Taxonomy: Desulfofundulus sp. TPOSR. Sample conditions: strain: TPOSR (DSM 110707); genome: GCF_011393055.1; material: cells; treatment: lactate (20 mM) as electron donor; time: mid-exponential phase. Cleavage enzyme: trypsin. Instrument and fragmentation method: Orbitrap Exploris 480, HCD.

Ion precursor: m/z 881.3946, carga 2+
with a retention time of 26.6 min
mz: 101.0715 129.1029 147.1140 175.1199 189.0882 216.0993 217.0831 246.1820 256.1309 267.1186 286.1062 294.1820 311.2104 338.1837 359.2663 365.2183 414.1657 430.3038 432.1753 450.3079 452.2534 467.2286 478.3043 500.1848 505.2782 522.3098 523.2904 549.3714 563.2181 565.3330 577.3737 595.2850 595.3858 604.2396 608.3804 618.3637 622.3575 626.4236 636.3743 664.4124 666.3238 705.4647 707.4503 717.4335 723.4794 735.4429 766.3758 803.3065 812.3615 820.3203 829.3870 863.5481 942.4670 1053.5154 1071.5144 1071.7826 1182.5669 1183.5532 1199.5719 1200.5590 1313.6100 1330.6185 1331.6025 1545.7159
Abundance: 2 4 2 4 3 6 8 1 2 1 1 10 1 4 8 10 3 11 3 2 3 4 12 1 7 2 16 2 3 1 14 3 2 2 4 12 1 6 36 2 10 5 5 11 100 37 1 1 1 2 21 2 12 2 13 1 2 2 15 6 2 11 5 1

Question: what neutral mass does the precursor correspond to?
Neutral mass = 2 × (m/z − 1.00728) = 1760.775 Da.

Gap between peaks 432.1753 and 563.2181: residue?
The gap amounts to 131.0428; the matching residue is methionine (M) at residue mass 131.0405.

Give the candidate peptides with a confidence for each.
1) SESQMQEIYAQEYR: 0.99

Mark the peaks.
175.12: y1+, 338.18: y2+, 467.23: y3+, 595.29: y4+, 666.32: y5+, 829.39: y6+, 942.47: y7+, 1071.51: y8+, 1199.57: y9+, 1330.62: y10+, 1545.72: y12+, 217.08: b2+, 432.18: b4+, 563.22: b5+, 820.32: b7+, 812.36: y6-NH3+, 1053.52: y8-H2O+, 286.11: b3-H2O+, 414.17: b4-H2O+, 189.09: a2+, 101.07: imm. Q

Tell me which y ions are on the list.
y1, y2, y3, y4, y5, y6, y7, y8, y9, y10 and y12.